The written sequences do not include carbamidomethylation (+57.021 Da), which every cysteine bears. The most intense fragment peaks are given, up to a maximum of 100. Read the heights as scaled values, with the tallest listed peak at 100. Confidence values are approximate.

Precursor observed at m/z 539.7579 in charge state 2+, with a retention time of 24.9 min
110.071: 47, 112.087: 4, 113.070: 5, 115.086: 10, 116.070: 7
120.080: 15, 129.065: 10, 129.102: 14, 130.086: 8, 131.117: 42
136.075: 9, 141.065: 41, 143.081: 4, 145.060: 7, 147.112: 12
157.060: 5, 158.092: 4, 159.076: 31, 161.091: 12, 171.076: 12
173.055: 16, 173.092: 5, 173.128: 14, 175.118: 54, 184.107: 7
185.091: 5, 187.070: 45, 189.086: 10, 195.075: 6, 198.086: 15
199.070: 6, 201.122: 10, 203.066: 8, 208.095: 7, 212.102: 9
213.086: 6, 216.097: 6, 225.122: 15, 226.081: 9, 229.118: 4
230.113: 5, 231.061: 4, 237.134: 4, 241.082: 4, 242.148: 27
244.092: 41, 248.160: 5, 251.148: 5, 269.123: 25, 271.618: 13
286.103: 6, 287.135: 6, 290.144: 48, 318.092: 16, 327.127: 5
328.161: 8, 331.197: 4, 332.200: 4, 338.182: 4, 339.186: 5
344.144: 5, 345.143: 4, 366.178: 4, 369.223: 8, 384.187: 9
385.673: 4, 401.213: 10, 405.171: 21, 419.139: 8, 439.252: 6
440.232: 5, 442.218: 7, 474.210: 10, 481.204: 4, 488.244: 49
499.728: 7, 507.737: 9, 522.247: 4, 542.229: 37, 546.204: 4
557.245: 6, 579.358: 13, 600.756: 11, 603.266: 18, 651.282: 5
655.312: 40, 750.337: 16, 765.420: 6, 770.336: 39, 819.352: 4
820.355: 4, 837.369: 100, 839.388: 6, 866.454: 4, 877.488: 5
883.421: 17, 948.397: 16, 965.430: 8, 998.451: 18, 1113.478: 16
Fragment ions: y(1) +R (175.118); y(3) +PE (401.213); y(4) +S (488.244); y(5) +D (603.266); y(6) +F (750.337); y(7) +S (837.369); y(8) +Q (965.430); b(2) +LQ (242.148); y(1)-NH3 (158.092); y(2)-NH3 (287.135); y(3)-NH3 (384.187); y(7)-H2O (819.352); y(8)-NH3 (948.397); y(8)-H2O^2 (474.210); b(2)-NH3 (225.122); imm(R-NH3) (112.087); imm(F) (120.080)
Interpretation: LQSFDSPER
Match confidence: 0.99
PTMs: none
Elemental formula: C46H71N13O17
Calculated mass: 1077.5091 Da
Cleavages seen: 7 of 8
Protein: RNA-binding protein 6 (RBM6, P78332)
Residues: 1020-1028
Observed mass: 1077.501 Da
Order not shown by the fragments: P7-E8
Further peaks fit a co-eluting peptide: ADGATSDDLDLHDDR/3 at m/z 539.23, with b(2) (187.070); b(3) (244.092); y(2) (290.144); y(3) (405.171); y(4) (542.229); y(5) (655.312); y(6) (770.336); y(7) (883.421); y(8) (998.451); y(9) (1113.478)

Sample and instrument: The biological material was derived from Homo sapiens. Experimental condition: strain: A549; material: cell lysate immunoprecipitate; genotype: FGFR3 overexpression; extract: anti-FLAG immunoprecipitation. The proteins underwent trypsin digestion. Run on Orbitrap Exploris 480, fragmented with HCD.